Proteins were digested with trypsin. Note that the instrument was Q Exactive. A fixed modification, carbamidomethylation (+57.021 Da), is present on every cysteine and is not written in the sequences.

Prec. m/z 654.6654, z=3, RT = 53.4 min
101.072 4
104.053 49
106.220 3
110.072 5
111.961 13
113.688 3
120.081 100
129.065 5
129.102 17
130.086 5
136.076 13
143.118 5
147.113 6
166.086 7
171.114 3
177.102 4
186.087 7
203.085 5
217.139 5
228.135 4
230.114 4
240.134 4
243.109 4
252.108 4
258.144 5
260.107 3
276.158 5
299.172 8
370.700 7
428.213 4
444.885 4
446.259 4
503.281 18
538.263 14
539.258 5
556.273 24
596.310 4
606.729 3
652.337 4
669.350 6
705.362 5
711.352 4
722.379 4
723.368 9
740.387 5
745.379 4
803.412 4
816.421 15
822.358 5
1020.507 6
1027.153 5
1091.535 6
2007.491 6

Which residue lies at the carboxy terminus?
K = lysine.

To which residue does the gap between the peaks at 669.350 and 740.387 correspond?
The step is 71.037; alanine (A) has residue mass 71.037 and matches it.

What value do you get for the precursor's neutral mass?
1960.974 Da = 3 × (m/z − 1.00728).

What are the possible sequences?
QEIGQIAMAGFANQGGLEK [very strong]

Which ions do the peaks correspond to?
120.081  immonium F
104.053  immonium M
556.273  b5
503.281  y5
129.102  y1-H2O
816.421  y8
538.263  b5-H2O
723.368  b7-NH3
299.172  int(IGQ)
186.087  int(GQ)
147.113  y1
1091.535  y11
669.350  b6
1020.507  y10
130.086  y1-NH3
740.387  b7
276.158  y2
143.118  int(IG-CO)
258.144  y2-H2O
129.065  int(AG)
203.085  int(AM)
652.337  b6-NH3
446.259  y4
722.379  b7-H2O
230.114  a2
101.072  a1
428.213  b4
243.109  int(NQ)
745.379  y7
228.135  int(GGL)
171.114  int(IG)
260.107  int(MAG)

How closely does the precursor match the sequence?
Using the theoretical m/z of 654.6632, one obtains an error of +3.4 ppm.

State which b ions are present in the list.
b4, b5, b6 and b7.

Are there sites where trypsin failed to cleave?
Count: 0.